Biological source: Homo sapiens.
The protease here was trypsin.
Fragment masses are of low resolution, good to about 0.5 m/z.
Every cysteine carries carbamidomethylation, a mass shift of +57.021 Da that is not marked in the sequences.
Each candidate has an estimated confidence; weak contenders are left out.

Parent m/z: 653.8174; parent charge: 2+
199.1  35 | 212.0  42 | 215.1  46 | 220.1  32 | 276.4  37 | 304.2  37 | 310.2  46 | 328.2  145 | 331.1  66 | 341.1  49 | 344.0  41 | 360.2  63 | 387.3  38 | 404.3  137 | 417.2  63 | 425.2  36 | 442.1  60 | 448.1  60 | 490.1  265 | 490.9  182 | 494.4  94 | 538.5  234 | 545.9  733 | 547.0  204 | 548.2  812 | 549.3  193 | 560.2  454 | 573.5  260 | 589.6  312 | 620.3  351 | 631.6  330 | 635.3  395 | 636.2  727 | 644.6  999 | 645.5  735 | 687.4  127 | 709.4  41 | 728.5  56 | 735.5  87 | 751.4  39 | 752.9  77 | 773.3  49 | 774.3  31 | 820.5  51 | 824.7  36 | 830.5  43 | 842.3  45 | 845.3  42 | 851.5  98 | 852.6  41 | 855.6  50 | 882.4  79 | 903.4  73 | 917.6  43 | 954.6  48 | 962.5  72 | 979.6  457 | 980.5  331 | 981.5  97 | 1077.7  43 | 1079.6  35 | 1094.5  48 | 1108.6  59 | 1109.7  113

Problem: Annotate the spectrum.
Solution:
ion	m/z
b2	199.1
b3-18	310.2
b3	328.2
y3-17	387.3
y3	404.3
b4	425.2
y8^2	490.1
y5	620.3
p-18^2	644.6
b6	687.4
y6	735.5
b8	903.4
y8-17	962.5
y8	979.6
y8+i	980.5
y9	1108.6

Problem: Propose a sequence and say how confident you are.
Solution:
#1 TPEPFDSETRK 99%

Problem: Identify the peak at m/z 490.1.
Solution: The signal at m/z 490.1 corresponds to y8^2, namely the last 8 residues (PFDSETRK), charge 2+.

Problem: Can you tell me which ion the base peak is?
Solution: mz=644.6; ion=p-18^2; description=the whole peptide after loss of water